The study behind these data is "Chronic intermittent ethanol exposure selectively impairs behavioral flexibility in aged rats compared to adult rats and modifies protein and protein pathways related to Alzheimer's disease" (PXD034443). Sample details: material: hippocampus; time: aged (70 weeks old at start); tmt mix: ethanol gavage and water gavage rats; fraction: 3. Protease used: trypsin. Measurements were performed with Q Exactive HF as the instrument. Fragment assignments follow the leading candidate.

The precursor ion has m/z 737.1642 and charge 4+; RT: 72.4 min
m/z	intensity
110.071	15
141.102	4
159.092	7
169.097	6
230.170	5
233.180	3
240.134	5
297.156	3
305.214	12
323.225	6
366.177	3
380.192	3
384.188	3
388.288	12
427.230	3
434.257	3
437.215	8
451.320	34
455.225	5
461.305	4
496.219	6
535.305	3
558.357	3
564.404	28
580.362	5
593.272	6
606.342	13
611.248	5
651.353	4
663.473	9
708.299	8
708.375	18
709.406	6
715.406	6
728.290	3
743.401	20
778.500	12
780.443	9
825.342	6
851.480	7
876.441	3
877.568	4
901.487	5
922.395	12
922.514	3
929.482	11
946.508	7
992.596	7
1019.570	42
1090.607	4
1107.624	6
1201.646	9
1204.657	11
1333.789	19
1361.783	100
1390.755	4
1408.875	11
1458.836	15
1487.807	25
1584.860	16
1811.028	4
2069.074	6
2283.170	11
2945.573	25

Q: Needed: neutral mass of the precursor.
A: 2944.628 Da. Working: subtract the proton mass 1.00728 from the m/z, then multiply by 4.

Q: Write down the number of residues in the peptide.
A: Length: 17 residues.

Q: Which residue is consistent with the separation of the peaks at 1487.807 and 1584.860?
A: The difference is 97.053, which corresponds to proline (P), residue mass 97.053.

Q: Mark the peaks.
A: 110.071 (immonium H) | 159.092 (immonium W) | 305.214 (tag ion) | 434.257 (b1) | 451.320 (y1) | 496.219 (internal PPWN[+0.9840]) | 535.305 (b2) | 564.404 (y2) | 593.272 (internal PPPWN[+0.9840]) | 606.342 (b3) | 611.248 (internal PPWN[+0.9840]D) | 663.473 (y3) | 708.299 (internal PPPWN[+0.9840]D) | 715.406 (a4) | 728.290 (internal PWN[+0.9840]DVD) | 743.401 (b4) | 778.500 (y4) | 877.568 (y5) | 901.487 (a5) | 929.482 (b5) | 992.596 (y6) | 1107.624 (y7) | 1333.789 (a6) | 1361.783 (b6) | 1390.755 (y9) | 1458.836 (b7) | 1487.807 (y10) | 1584.860 (y11) | 2069.074 (b12) | 2283.170 (b14)

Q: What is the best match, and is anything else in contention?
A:
1. [+304.2071]-ETAHWK[+304.2071]PPPWN[+0.9840]DVDVLK[+304.2071]: high

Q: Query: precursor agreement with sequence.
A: Calculated m/z: 737.1640; error: +0.3 ppm.

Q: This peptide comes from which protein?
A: NADH dehydrogenase [ubiquinone] iron-sulfur protein 2, mitochondrial (Ndufs2, Q641Y2), residues 57 to 73; it is shared, with other genes numbering 1.

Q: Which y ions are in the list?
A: y1, y2, y3, y4, y5, y6, y7, y9, y10 and y11.

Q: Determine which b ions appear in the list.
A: b1, b2, b3, b4, b5, b6, b7, b12 and b14.